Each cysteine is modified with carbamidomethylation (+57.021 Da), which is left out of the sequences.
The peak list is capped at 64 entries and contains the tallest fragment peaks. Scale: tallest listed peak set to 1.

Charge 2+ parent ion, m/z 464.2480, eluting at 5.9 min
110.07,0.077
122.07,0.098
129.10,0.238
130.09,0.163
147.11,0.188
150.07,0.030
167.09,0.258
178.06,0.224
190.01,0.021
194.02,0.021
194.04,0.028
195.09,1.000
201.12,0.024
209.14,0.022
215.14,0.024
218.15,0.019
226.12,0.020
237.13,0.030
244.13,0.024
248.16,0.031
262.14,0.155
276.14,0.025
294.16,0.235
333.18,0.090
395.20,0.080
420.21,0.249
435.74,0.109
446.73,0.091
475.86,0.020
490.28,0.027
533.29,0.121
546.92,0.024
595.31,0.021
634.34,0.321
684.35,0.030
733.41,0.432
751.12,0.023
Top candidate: GHVTSLDAK
Assignment confidence: 0.55
Runners-up: HGVTSLDAK (prob. 0.20)
The order of two neighbouring residues is in doubt.
Peak annotations, assuming the first: 110.07 -> imm H, 129.10 -> y(1)-H2O, 130.09 -> y(1)-NH3, 147.11 -> y(1), 167.09 -> a(2), 195.09 -> b(2), 201.12 -> y(2)-NH3, 209.14 -> int(HV-CO), 218.15 -> y(2), 237.13 -> int(HV), 276.14 -> b(3)-H2O, 294.16 -> b(3), 333.18 -> y(3), 395.20 -> b(4), 435.74 -> y(8)²⁺, 533.29 -> y(5), 595.31 -> b(6), 634.34 -> y(6), 733.41 -> y(7)

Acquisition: Sample from Homo sapiens. The peptide ions were fragmented by HCD.